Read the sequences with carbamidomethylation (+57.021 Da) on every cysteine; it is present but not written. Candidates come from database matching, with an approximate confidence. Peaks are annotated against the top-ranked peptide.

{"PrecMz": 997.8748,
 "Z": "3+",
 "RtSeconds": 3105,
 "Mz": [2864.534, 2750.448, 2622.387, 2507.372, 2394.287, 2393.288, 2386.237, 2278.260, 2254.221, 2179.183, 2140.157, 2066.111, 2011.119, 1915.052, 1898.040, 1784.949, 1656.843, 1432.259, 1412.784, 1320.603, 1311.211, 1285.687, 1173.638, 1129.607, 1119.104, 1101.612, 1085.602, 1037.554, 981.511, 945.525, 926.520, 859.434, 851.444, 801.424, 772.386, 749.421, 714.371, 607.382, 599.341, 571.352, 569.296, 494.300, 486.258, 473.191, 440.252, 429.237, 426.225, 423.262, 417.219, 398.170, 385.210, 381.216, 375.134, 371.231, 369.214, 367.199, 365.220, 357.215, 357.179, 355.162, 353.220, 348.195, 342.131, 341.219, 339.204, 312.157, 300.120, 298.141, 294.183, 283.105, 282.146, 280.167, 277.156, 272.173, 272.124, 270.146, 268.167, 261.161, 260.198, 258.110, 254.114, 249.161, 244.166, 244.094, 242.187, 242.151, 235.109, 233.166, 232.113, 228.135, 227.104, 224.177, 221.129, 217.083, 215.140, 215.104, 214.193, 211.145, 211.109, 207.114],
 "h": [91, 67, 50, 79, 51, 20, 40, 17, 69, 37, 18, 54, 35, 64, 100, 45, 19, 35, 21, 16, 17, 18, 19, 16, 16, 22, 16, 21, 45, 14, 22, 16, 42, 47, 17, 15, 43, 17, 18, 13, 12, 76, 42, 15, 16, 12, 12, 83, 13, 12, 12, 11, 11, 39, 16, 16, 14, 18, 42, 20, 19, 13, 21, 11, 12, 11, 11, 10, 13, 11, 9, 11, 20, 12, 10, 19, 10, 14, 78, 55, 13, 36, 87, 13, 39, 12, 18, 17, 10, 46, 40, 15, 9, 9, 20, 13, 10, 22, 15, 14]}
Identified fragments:
mz,ion
260.198,y2 +LK
423.262,y3 +Y
494.300,y4 +A
607.382,y5 +L
981.511,y8 +ENM
2066.111,y17
2179.183,y18 +L
2278.260,y19 +V
2393.288,y20 +D
1311.211,y22²⁺ +DI
2750.448,y23 +E
1432.259,y24²⁺ +L
242.187,b2 +KL
371.231,b3 +E
486.258,b4 +D
599.341,b5 +I
714.371,b6 +D
926.520,b8 +VL
1784.949,b15
1898.040,b16 +L
2011.119,b17 +I
2140.157,b18 +E
2254.221,b19 +N
224.177,b2-H2O
353.220,b3-H2O
1119.104,b19-NH3²⁺
214.193,a2
348.195,internal LAY
357.179,internal IEN
375.134,internal ENM
473.191,internal EDID
2394.287,y20 isotope
Suggested sequence: KLEDIDVLPYREELALIENMLAYLK
Match confidence: high
Mods: none
Theoretical neutral mass: 2990.6038 Da
Precursor mass error: -0.4 ppm
Explained intensity: 45%
Protein match: Nuclear segregation protein (PF3D7_0617200, C6KT13)
Species: Plasmodium falciparum
Observed mass: 2990.603 Da
Stretches of unproven order: P9-A15, L24-K25

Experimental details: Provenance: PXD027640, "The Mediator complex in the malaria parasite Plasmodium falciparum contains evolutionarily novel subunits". Sample from Plasmodium falciparum 3D7. The protein sample was treated with trypsin for digestion. Spectra from Q Exactive.